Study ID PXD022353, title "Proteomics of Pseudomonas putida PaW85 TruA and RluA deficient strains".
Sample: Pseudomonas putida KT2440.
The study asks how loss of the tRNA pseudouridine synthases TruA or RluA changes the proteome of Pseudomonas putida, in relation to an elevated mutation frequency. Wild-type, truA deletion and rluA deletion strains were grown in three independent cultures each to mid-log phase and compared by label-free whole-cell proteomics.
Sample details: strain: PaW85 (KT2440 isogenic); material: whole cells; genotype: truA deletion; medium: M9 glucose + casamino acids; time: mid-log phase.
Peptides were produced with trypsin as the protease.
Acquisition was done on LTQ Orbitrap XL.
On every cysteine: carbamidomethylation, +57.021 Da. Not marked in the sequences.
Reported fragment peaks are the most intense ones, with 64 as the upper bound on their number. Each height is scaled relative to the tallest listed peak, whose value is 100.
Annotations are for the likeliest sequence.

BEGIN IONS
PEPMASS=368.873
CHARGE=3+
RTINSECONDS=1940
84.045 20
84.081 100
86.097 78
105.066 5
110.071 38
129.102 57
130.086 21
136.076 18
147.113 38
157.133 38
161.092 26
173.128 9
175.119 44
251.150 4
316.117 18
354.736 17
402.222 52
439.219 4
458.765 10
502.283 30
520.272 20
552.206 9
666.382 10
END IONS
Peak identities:
84.045,Imm-E-H2O
84.081,Imm-K-NH3
86.097,Imm-L/I
110.071,Imm-H
129.102,y1-H2O
130.086,y1-NH3
136.076,Imm-Y
147.113,y1
161.092,a2
251.150,internal LH
402.222,y6^2
439.219,y3
458.765,y7^2
502.283,y8^2
520.272,y4-H2O
666.382,b6
Ranking:
1. TSLHKVYEK, secure, 99%
Theoretical neutral mass: 1103.5975 Da
Measured neutral mass: 1103.597 Da